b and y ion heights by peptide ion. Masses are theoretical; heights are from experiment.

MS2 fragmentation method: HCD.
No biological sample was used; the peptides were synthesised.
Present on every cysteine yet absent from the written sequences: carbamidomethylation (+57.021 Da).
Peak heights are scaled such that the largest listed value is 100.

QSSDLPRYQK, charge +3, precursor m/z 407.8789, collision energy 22
- m/z 147.113 (9) y1
- m/z 216.098 (3) b2
- m/z 346.198 (65) y5^2+
- m/z 402.740 (97) y6^2+
- m/z 460.253 (44) y7^2+
- m/z 503.769 (100) y8^2+
- m/z 538.262 (15) b9^2+
- m/z 547.285 (41) y9^2+
- m/z 691.389 (15) y5

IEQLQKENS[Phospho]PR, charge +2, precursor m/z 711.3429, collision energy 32
- m/z 175.119 (11) y1
- m/z 243.134 (18) b2
- m/z 272.172 (100) y2
- m/z 371.193 (47) b3
- m/z 405.679 (1) y6^2+
- m/z 439.170 (2) y3
- m/z 484.277 (10) b4
- m/z 526.250 (2) y8^2+
- m/z 553.213 (5) y4
- m/z 590.280 (9) y9^2+
- m/z 612.335 (6) b5
- m/z 654.801 (9) y10^2+
- m/z 682.256 (6) y5
- m/z 810.351 (17) y6
- m/z 869.473 (8) b7
- m/z 938.409 (6) y7
- m/z 983.516 (3) b8
- m/z 1051.493 (11) y8

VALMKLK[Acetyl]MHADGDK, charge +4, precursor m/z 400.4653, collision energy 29
- m/z 147.113 (28) y1
- m/z 171.113 (28) b2
- m/z 262.140 (5) y2
- m/z 284.197 (15) b3
- m/z 319.161 (34) y3
- m/z 321.646 (6) y6^2+
- m/z 387.166 (4) y7^2+
- m/z 395.541 (8) y10^3+
- m/z 415.237 (3) b4
- m/z 434.188 (18) y4
- m/z 439.221 (29) y11^3+
- m/z 472.219 (25) y8^2+
- m/z 476.916 (27) y12^3+
- m/z 500.595 (40) y13^3+
- m/z 505.225 (30) y5
- m/z 528.761 (55) y9^2+
- m/z 543.332 (9) b5
- m/z 592.808 (100) y10^2+
- m/z 642.284 (30) y6
- m/z 658.328 (80) y11^2+
- m/z 714.871 (6) y12^2+
- m/z 773.325 (32) y7
- m/z 943.430 (25) y8
- m/z 1056.514 (32) y9
- m/z 1184.609 (3) y10

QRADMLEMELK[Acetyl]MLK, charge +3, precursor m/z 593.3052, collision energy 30
- m/z 147.113 (27) y1
- m/z 236.119 (2) b4^2+
- m/z 260.197 (16) y2
- m/z 301.639 (8) b5^2+
- m/z 337.717 (6) y5^2+
- m/z 358.181 (5) b6^2+
- m/z 391.237 (26) y3
- m/z 422.703 (10) b7^2+
- m/z 467.759 (11) y7^2+
- m/z 471.231 (38) b4
- m/z 488.223 (2) b8^2+
- m/z 532.280 (2) y8^2+
- m/z 552.744 (3) b9^2+
- m/z 561.343 (45) y4
- m/z 602.271 (100) b5
- m/z 674.427 (54) y5
- m/z 694.339 (10) b11^2+
- m/z 715.356 (62) b6
- m/z 803.470 (71) y6
- m/z 816.401 (6) b13^2+
- m/z 844.398 (93) b7
- m/z 934.510 (66) y7
- m/z 975.439 (15) b8
- m/z 1063.553 (40) y8
- m/z 1104.481 (13) b9
- m/z 1176.637 (2) y9
- m/z 1217.565 (2) b10

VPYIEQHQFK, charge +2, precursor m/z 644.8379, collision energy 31
- m/z 147.113 (8) y1
- m/z 197.128 (14) b2
- m/z 294.181 (8) y2
- m/z 360.192 (8) b3
- m/z 422.240 (6) y3
- m/z 465.246 (4) y7^2+
- m/z 473.276 (3) b4
- m/z 498.251 (3) b8^2+
- m/z 546.777 (12) y8^2+
- m/z 559.299 (9) y4
- m/z 571.785 (1) b9^2+
- m/z 595.304 (100) y9^2+
- m/z 602.318 (2) b5
- m/z 687.357 (7) y5
- m/z 816.400 (22) y6
- m/z 867.436 (2) b7
- m/z 929.484 (24) y7
- m/z 995.495 (2) b8
- m/z 1092.547 (25) y8
- m/z 1189.600 (7) y9

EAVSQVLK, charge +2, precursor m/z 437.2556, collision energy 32
- m/z 147.113 (25) y1
- m/z 201.087 (13) b2
- m/z 260.197 (28) y2
- m/z 287.682 (1) y5^2+
- m/z 337.216 (3) y6^2+
- m/z 359.265 (19) y3
- m/z 487.324 (11) y4
- m/z 574.356 (100) y5
- m/z 673.424 (26) y6
- m/z 744.461 (4) y7

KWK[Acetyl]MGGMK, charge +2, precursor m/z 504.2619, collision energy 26
- m/z 147.113 (30) y1
- m/z 278.153 (5) y2
- m/z 315.182 (4) b2
- m/z 335.175 (1) y3
- m/z 392.196 (9) y4
- m/z 440.214 (11) y7^2+
- m/z 485.287 (5) b3
- m/z 523.237 (20) y5
- m/z 693.342 (46) y6
- m/z 730.370 (13) b6
- m/z 861.411 (24) b7
- m/z 879.422 (100) y7

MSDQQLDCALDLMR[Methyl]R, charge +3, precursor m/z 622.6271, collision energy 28
- m/z 219.080 (10) b2
- m/z 295.184 (3) y4^2+
- m/z 334.107 (4) b3
- m/z 462.165 (2) b4
- m/z 524.773 (22) y8^2+
- m/z 582.287 (24) y9^2+
- m/z 589.360 (8) y4
- m/z 638.829 (41) y10^2+
- m/z 702.858 (44) y11^2+
- m/z 766.887 (30) y12^2+
- m/z 824.401 (64) y13^2+
- m/z 867.917 (100) y14^2+

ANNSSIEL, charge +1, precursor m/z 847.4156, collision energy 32
- m/z 186.087 (100) b2
- m/z 261.145 (23) y2
- m/z 300.130 (83) b3
- m/z 374.229 (10) y3
- m/z 387.162 (61) b4
- m/z 474.194 (29) b5
- m/z 587.278 (14) b6

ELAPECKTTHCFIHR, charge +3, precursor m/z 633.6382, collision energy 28
- m/z 175.119 (8) y1
- m/z 243.134 (30) b2
- m/z 312.178 (3) y2
- m/z 314.171 (5) b3
- m/z 366.684 (3) y5^2+
- m/z 425.262 (3) y3
- m/z 435.214 (5) y6^2+
- m/z 536.261 (2) y8^2+
- m/z 572.330 (6) y4
- m/z 584.277 (2) b10^2+
- m/z 600.309 (3) y9^2+
- m/z 680.324 (19) y10^2+
- m/z 732.361 (11) y5
- m/z 744.845 (11) y11^2+
- m/z 793.372 (100) y12^2+
- m/z 794.368 (43) b13^2+
- m/z 828.890 (38) y13^2+
- m/z 869.420 (4) y6
- m/z 885.432 (2) y14^2+
- m/z 970.468 (3) y7
- m/z 1071.515 (3) y8